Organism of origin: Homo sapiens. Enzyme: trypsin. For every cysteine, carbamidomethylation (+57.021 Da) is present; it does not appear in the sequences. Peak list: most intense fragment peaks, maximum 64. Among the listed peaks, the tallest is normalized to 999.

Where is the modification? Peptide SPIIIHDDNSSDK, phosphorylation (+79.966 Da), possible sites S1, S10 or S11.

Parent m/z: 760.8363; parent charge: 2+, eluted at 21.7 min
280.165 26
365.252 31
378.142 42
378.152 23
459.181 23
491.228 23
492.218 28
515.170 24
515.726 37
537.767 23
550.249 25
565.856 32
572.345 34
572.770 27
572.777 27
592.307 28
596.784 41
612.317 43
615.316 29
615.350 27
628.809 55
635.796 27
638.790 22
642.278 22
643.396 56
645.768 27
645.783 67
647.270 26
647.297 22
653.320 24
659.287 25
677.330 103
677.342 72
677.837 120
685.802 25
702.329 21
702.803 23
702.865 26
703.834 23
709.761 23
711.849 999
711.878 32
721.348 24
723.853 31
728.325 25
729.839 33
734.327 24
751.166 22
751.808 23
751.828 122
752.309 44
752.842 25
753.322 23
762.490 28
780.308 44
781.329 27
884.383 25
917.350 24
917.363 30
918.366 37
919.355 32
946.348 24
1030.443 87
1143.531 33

Compatible with y11++ at 628.809, y12++ at 677.342 and y9+ at 1030.443: S1. Not compatible: S10. A fit to y11++ at 628.809, y12++ at 677.342 and y9+ at 1030.443 is obtained with S1 and not with S11. The modification resides on S1; written in full, S(ph)PIIIHDDNSSDK.

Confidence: very strong
Explained peaks: 280.165 (b3-H3PO4+), 378.142 (b3+), 459.181 (y8++), 491.228 (b4+), 515.726 (y9++), 537.767 (b10-H3PO4++), 550.249 (y5+), 628.809 (y11++), 638.790 (b12-H3PO4++), 643.396 (b6-H3PO4+), 647.270 (y6-H2O+), 677.342 (y12++), 711.849 (parent-H3PO4++), 751.828 (parent-H2O++), 780.308 (y7+), 917.363 (y8+), 1030.443 (y9+), 1143.531 (y10+)